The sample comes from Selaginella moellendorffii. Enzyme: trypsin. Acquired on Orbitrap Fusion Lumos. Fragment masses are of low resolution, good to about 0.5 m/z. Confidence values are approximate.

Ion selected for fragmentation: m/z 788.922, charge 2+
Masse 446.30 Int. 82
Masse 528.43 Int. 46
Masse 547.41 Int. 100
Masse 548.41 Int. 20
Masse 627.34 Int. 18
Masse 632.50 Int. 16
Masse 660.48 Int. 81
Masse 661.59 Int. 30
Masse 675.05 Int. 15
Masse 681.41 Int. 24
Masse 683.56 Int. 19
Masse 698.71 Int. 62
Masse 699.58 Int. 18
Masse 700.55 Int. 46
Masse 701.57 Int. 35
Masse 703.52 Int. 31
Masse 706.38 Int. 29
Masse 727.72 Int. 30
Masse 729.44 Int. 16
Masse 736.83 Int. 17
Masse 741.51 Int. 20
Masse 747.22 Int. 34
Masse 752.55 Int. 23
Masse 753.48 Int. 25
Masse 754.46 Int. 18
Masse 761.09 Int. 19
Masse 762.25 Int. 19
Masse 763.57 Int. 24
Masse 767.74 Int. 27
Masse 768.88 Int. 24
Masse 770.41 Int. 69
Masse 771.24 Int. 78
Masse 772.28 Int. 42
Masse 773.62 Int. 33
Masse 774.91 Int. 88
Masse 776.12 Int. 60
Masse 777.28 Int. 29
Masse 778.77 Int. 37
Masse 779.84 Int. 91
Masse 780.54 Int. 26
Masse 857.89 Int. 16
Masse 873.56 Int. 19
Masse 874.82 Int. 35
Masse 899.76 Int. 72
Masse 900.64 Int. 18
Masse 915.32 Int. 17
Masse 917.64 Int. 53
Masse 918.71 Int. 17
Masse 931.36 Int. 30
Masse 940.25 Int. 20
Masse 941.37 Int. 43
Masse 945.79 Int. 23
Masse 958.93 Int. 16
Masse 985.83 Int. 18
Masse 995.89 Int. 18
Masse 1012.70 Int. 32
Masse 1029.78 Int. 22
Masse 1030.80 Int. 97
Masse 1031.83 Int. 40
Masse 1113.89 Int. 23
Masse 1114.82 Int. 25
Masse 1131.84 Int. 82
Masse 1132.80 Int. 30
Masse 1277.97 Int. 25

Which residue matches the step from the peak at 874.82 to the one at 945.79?
The residue matching the gap of 70.97 is alanine (A), residue mass 71.04.

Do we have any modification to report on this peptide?
No modifications to list.

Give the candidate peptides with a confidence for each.
DLQQFATILTPSSR, probability 0.99

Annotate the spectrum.
446.30: y(4) | 547.41: y(5) | 548.41: y(5) M+1 | 632.50: b(5) | 660.48: y(6) | 661.59: y(6) M+1 | 675.05: y(12)²⁺ | 703.52: b(6) | 773.62: y(7) | 779.84: precursor-H2O²⁺ | 874.82: y(8) | 917.64: b(8) | 918.71: b(8) M+1 | 945.79: y(9) | 1012.70: b(9)-H2O | 1030.80: b(9) | 1031.83: b(9) M+1 | 1114.82: b(10)-NH3 | 1131.84: b(10) | 1132.80: b(10) M+1

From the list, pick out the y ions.
y4, y5, y6, y7, y8, y9 and y12.

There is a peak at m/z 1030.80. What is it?
That's b(9) at m/z 1030.80, in other words the first 9 residues (DLQQFATIL), charge 1+.

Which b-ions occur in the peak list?
b5, b6, b8, b9 and b10.